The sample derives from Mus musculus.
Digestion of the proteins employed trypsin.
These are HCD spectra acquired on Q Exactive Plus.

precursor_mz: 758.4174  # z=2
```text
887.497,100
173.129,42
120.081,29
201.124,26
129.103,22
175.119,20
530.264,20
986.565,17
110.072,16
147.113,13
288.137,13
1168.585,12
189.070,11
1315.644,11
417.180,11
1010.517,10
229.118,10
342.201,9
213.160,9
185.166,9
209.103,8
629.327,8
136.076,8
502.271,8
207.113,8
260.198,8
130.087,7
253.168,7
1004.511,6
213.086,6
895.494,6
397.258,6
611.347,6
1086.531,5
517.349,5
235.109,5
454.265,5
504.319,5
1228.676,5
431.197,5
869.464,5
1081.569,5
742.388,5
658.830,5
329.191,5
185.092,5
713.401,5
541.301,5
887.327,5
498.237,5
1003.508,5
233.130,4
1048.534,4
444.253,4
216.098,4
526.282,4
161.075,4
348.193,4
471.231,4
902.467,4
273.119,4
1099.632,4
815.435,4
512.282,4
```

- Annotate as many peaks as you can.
  147.113 y(1) +K
517.349 y(4) +TLR
887.497 y(8)
444.253 y(8)^2
986.565 y(9) +V
1228.676 y(11) +EL
189.070 b(2) +GM
288.137 b(3) +V
417.180 b(4) +E
530.264 b(5) +L
629.327 b(6) +V
129.103 y(1)-H2O
130.087 y(1)-NH3
161.075 a(2)
502.271 a(5)
342.201 internal VEL

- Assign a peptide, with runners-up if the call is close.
  GMVELVPASDTLRK, probability 99%

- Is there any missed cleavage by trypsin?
  The peptide has 1, after R13.

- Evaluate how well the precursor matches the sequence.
  The calculated value is m/z 758.4136, and the resulting error is +5.0 ppm.

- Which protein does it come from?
  Phosphatidylinositol 4-phosphate 3-kinase C2 domain-containing subunit alpha (Pik3c2a, Q61194), residues 1182 to 1195.